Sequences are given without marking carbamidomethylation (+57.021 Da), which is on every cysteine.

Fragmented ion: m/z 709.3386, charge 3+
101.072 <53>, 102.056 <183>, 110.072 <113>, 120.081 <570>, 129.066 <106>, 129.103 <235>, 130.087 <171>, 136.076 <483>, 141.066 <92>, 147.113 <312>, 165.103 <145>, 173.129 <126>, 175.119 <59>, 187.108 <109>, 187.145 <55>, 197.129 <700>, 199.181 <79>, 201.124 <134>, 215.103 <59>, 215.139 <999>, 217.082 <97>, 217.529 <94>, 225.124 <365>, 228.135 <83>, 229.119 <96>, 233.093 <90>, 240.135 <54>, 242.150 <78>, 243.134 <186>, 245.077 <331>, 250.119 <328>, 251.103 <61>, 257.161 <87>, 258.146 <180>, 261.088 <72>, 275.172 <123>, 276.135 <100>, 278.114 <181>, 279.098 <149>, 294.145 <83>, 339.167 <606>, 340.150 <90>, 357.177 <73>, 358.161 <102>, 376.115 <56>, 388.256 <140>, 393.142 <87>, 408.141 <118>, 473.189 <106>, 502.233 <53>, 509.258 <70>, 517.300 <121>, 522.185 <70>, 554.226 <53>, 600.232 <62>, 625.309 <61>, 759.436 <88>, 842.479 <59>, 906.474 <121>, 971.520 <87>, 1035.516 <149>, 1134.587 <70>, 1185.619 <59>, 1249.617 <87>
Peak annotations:
147.11,y1 +K
275.17,y2 +Q
388.26,y3 +L
517.30,y4 +E
759.44,y5 +K(+114.04)
906.47,y6 +M(+15.99)
1035.52,y7 +E
1134.59,y8 +V
1249.62,y9 +D
625.31,y9 2+
243.13,b2 +EL
357.18,b3 +N
129.10,y1-H2O
130.09,y1-NH3
257.16,y2-H2O
258.15,y2-NH3
842.48,y6-CH4SO
971.52,y7-CH4SO
509.26,y7-H2O 2+
1185.62,y9-CH4SO
225.12,b2-H2O
339.17,b3-H2O
340.15,b3-NH3
502.23,b4-H2O
102.06,a1
215.14,a2
187.11,internal-DV-CO
201.12,internal-LD-CO
215.10,internal-DV
217.08,internal-DE-CO
228.14,internal-LN
229.12,internal-LD
242.15,internal-LQ
245.08,internal-DE
250.12,internal-NY-CO
251.10,internal-YD-CO
278.11,internal-NY
279.10,internal-YD
358.16,internal-DEL
393.14,internal-NYD
408.14,internal-YDE
473.19,internal-DELD
522.19,internal-NYDE
101.07,immonium Q
136.08,immonium Y
Matches:
1. ELNYDELDVEM(+15.99)K(+114.04)ELQK	99%
Mods: oxidation on M11 and a diglycine remnant of ubiquitin on K12
Calculated mass: 2124.9885 Da
Precursor error: +2.6 ppm
Share of listed intensity explained: 73%
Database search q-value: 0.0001
Protein: Protein PTHB1 (BBS9, Q3SYG4)
Residues: 375-390
Observed mass: 2124.994 Da
Residues whose order the peaks leave open: E1-L2, Y4-L7

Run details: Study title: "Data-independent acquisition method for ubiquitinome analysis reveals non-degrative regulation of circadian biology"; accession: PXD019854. The sample was prepared from Homo sapiens. Experimental condition: strain: U2OS; material: cells; treatment: MG132 (proteasome inhibitor); dose: 10 µM; time: 4 h; medium: DMEM with 10% fetal bovine serum; extract: diGly (K-ε-GG) antibody enrichment; fraction: pool P2. enzyme=trypsin. Setup: Q Exactive, HCD.